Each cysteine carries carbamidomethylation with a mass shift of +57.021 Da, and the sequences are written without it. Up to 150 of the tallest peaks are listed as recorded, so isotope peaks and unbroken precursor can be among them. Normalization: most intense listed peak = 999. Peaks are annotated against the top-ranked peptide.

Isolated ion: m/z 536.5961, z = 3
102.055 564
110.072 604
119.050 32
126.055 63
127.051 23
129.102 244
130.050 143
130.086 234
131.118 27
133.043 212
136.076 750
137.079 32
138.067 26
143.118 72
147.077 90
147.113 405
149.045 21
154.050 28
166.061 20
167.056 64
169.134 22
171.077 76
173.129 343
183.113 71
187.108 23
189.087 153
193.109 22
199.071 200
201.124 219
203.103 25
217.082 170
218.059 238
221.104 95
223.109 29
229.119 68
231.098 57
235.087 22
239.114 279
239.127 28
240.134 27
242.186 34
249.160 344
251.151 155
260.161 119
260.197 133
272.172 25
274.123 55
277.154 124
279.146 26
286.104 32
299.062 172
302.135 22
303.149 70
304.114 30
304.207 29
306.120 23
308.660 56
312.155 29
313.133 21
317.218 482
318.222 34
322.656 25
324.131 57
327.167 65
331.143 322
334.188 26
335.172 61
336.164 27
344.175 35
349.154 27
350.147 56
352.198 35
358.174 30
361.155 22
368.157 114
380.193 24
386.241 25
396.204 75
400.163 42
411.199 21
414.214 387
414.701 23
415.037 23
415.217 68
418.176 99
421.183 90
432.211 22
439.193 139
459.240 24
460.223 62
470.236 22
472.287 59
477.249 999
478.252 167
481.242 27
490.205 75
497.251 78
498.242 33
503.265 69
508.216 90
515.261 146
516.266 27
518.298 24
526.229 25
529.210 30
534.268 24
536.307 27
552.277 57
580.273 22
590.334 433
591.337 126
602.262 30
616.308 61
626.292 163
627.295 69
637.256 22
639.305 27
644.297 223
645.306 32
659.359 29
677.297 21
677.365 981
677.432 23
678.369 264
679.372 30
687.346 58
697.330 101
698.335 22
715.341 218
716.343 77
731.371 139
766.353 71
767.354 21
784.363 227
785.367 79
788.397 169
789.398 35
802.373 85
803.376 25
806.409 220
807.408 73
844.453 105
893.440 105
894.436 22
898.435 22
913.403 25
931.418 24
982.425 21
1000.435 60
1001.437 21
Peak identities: y1 = 147.11 | y2 = 260.20 | y3 = 317.22 | y4 = 477.25 | y4^2 = 239.13 | y5 = 590.33 | y6 = 677.37 | y7 = 806.41 | y8 = 893.44 | b2 = 277.15 | b3 = 414.21 | b4 = 515.26 | b5^2 = 322.66 | b6 = 715.34 | b6^2 = 358.17 | b7 = 802.37 | b8 = 931.42 | y1-H2O = 129.10 | y1-NH3 = 130.09 | y2-H2O = 242.19 | y4-H2O = 459.24 | y4-NH3 = 460.22 | y6-H2O = 659.36 | y7-H2O = 788.40 | b3-H2O = 396.20 | b4-H2O = 497.25 | b5-H2O = 626.29 | b6-H2O = 697.33 | b7-H2O = 784.36 | b8-H2O = 913.40 | b9-H2O = 1000.44 | a2 = 249.16 | a6 = 687.35 | int SL-CO = 173.13 | int SL-H2O = 183.11 | int SE-CO = 189.09 | int SE-H2O = 199.07 | int SL = 201.12 | int TE-CO = 203.10 | int SE = 217.08 | int CG = 218.06 | int HT-H2O = 221.10 | int TE = 231.10 | int HT = 239.11 | int IH = 251.15 | int LC = 274.12 | int SES-H2O = 286.10 | int TEA = 302.14 | int SES = 304.11 | int LCG = 331.14 | int IHT-H2O = 334.19 | int HTE-H2O = 350.15 | int IHT = 352.20 | int SLC = 361.16 | int HTE = 368.16 | int SLCG = 418.18 | int HTEA = 439.19 | int IHTE = 481.24 | imm E = 102.06 | imm H = 110.07 | imm C(cam) = 133.04 | imm Y = 136.08 | imm Y M+1 = 137.08 | y3 M+1 = 318.22 | b3 M+1 = 415.22 | y4 M+1 = 478.25 | b4 M+1 = 516.27 | y5 M+1 = 591.34 | b5-H2O M+1 = 627.30 | y6 M+1 = 678.37 | y6 M+2 = 679.37 | b6-H2O M+1 = 698.34 | b6 M+1 = 716.34 | b7-H2O M+1 = 785.37 | y7-H2O M+1 = 789.40 | b7 M+1 = 803.38 | y7 M+1 = 807.41 | y8 M+1 = 894.44 | b9-H2O M+1 = 1001.44
Candidate sequences:
#1 YIHTEASESLCGLK: confident
Modifications: only the fixed ones; Molecular formula: C69H110N18O24S; Precursor error: +0.2 ppm; Matched intensity: 79%; Backbone bonds with an ion: 12 of 13; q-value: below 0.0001; Protein match: Metalloproteinase inhibitor 3 (TIMP3, P35625); Protein positions: 81-94; Neutral mass: 1606.766 Da; Order not fixed by the main ion series: Y1-I2

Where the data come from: This sample is of Homo sapiens origin. The sample: material: brain microvessels; extract: tryptic peptides (FASP). The sample was digested using trypsin. Tandem mass spectra were obtained on Q Exactive HF by means of HCD fragmentation.